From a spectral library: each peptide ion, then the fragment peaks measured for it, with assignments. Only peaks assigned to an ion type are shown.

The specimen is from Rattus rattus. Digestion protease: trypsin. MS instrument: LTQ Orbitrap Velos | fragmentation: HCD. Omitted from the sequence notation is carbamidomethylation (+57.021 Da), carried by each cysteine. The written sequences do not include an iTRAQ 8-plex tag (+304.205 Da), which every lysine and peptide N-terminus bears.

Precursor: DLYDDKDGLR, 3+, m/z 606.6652
136.076 21 Imm-Y
158.092 11 y1-NH3+
175.119 47 y1+
305.210 9 whole tag
345.224 100 y3+
420.237 71 b1+
446.778 25 y5++
460.253 7 y4+
504.292 24 y6++
533.321 23 b2+
696.384 9 b3+
699.879 18 y9++
737.385 18 b7++
757.392 41 b8-NH3++
765.897 8 b8++
811.411 20 b4+
926.439 17 b5+
Reliability: 0.99

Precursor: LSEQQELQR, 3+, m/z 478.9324
101.071 34 Imm-Q
102.055 37 Imm-E
175.119 80 y1+
189.087 20 int. SE-CO
199.071 15 int. SE-H2O
217.082 17 int. SE
240.098 41 int. EQ-H2O
242.150 11 int. LQ
258.109 15 int. EQ
286.151 36 y2-NH3+
303.177 33 y2+
305.209 30 whole tag
390.299 20 a1+
416.262 51 y3+
418.294 100 b1+
487.315 59 b2-H2O+
505.325 26 b2+
527.294 12 y4-H2O+
545.304 48 y4+
634.369 17 b3+
656.338 23 y5-NH3+
673.363 32 y5+
784.395 21 y6-NH3+
Reliability: 0.99

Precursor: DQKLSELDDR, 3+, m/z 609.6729
112.087 7 Imm-R-NH3
158.092 14 y1-NH3+
175.119 83 y1+
273.119 12 y2-NH3+
290.146 100 y2+
305.209 7 whole tag
405.173 5 y3+
420.237 51 b1+
490.800 9 b3++
518.256 10 y4+
548.295 14 b2+
734.331 15 y6+
847.412 9 y7+
Reliability: 0.99

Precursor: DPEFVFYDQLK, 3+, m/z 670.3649
101.071 4 Imm-Q
136.076 44 Imm-Y
219.150 4 int. FV-CO
227.103 7 int. PE
244.094 5 int. DQ
247.145 3 int. FV
251.104 3 int. YD-CO
279.099 4 int. YD
283.145 11 int. FY-CO
305.210 4 whole tag
311.140 4 int. FY
374.173 4 int. PEF
420.238 100 b1+
426.170 3 int. FYD
451.316 30 y1+
517.291 4 b2+
564.400 10 y2+
618.338 5 a3+
646.334 44 b3+
675.432 4 y3-NH3+
765.409 12 a4+
793.402 32 b4+
864.479 3 a5+
892.472 13 b5+
Reliability: 0.99